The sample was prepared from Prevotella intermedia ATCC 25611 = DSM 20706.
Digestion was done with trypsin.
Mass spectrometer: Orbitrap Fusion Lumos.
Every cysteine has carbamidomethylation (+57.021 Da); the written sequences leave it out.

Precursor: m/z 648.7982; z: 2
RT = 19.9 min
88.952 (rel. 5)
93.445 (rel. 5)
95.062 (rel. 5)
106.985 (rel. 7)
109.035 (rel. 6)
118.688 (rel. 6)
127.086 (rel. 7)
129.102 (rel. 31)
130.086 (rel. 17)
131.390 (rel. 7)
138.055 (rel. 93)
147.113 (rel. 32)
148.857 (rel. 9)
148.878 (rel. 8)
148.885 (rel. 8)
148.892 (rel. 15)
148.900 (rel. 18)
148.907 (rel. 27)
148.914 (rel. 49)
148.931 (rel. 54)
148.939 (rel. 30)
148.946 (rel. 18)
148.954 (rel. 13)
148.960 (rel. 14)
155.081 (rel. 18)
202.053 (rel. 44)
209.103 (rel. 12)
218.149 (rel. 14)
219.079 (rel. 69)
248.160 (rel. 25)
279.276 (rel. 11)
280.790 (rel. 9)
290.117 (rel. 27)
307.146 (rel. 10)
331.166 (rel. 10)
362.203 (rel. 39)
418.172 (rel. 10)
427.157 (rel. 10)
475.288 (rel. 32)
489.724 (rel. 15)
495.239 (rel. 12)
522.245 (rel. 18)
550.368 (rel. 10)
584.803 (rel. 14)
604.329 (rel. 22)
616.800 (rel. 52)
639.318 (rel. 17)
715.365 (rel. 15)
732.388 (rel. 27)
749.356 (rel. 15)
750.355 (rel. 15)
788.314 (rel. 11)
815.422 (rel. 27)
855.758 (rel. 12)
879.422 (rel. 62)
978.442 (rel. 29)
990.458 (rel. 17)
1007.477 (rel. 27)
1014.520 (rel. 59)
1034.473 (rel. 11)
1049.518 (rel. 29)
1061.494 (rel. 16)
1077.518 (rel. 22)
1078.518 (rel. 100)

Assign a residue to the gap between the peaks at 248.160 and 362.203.
The interval measures 114.043 and matches asparagine (N), residue mass 114.043.

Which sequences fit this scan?
AM[+15.9949]AQM[+15.9949]QELNTK
Confidence: 0.99

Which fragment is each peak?
129.102 -> y1-H2O | 130.086 -> y1-NH3 | 147.113 -> y1 | 155.081 -> b2-CH4SO | 219.079 -> b2 | 248.160 -> y2 | 290.117 -> b3 | 362.203 -> y3 | 418.172 -> b4 | 475.288 -> y4 | 495.239 -> y8-H2O++ | 604.329 -> y5 | 616.800 -> p-CH4SO++ | 715.365 -> y6-NH3 | 732.388 -> y6 | 815.422 -> y7-CH4SO | 879.422 -> y7 | 990.458 -> y8-NH3 | 1007.477 -> y8 | 1014.520 -> y9-CH4SO | 1061.494 -> y9-NH3 | 1078.518 -> y9

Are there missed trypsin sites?
There are none.

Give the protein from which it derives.
Fused spore maturation proteins A and B (CTI18_09575, A0A1P8JPF8), residues 121 to 131; it is shared, with other genes numbering 8.

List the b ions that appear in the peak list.
b2, b3 and b4.